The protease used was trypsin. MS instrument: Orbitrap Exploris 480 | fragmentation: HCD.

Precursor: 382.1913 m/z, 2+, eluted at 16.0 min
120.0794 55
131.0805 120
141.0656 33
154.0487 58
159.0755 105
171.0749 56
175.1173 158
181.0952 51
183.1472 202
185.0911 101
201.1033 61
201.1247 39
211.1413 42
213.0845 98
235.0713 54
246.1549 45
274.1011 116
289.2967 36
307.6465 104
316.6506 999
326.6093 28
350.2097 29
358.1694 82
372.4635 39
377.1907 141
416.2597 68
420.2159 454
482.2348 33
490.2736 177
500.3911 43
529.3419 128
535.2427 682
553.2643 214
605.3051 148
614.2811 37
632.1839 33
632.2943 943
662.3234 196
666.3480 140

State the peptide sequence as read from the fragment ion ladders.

Precursor (2+) at m/z 382.1913: neutral mass 762.368 Da.

y-ion ladder, read starting at the C-terminus, from H2O plus a proton (19.018):
y1 175.1173: +156.0995 = R
y2 246.1549: +71.0376 = A
y3 377.1907: +131.0358 = M
y4 490.2736: +113.0829 = L/I
y5 605.3051: +115.0315 = D
y6 662.3234: +57.0183 = G
Gap from the last y ion to MH+: 101.05 = T

In the b series, reading runs from the N-terminus and begins at a proton (1.007):
b2 159.0755: +158.0682 = a mass that would fit A + S, or G + T
b3 274.1011: +115.0256 = D

Record: peptide TGDLMAR, matched; mass 762.369 Da, calculated. These steps cannot tell L from I.

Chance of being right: 0.99
What each peak is: 131.08 a2, 141.07 b2-H2O, 159.08 b2, 175.12 y1, 246.15 y2, 274.10 b3, 377.19 y3, 490.27 y4, 605.31 y5, 662.32 y6